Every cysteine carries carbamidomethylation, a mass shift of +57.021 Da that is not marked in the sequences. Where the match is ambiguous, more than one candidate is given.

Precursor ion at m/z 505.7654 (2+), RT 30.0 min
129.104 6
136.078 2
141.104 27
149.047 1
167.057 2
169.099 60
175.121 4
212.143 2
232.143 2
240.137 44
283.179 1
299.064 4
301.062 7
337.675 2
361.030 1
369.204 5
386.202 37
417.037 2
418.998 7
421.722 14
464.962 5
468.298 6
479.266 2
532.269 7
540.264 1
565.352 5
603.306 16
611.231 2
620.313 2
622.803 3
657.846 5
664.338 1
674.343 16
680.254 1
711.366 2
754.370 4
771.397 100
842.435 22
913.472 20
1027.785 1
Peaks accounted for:
y1 +R 175.121
y2 +G 232.143
y3 +H 369.204
y4 +Y 532.269
y5 +A 603.306
y6 +A 674.343
y6^2 337.675
y7 +P 771.397
y7^2 386.202
y8 +A 842.435
y8^2 421.722
y9 +A 913.472
b2 +PA 169.099
b3 +A 240.137
b6 +PAA 479.266
y7-17 754.370
a2 141.104
a3 212.143
internal PAAYH 540.264
immonium Y 136.078
Candidates, best first:
- PAAPAAYHGR	99%
Elemental formula: C45H67N15O12; Calculated mass: 1009.5094 Da; Precursor mass error: +6.8 ppm; Intensity explained: 86%; Protein: Sterile alpha motif domain-containing protein 7 (SAMD7, Q7Z3H4); Position in protein: 133-142

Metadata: Species sampled: Homo sapiens. Fragment ions were generated by HCD.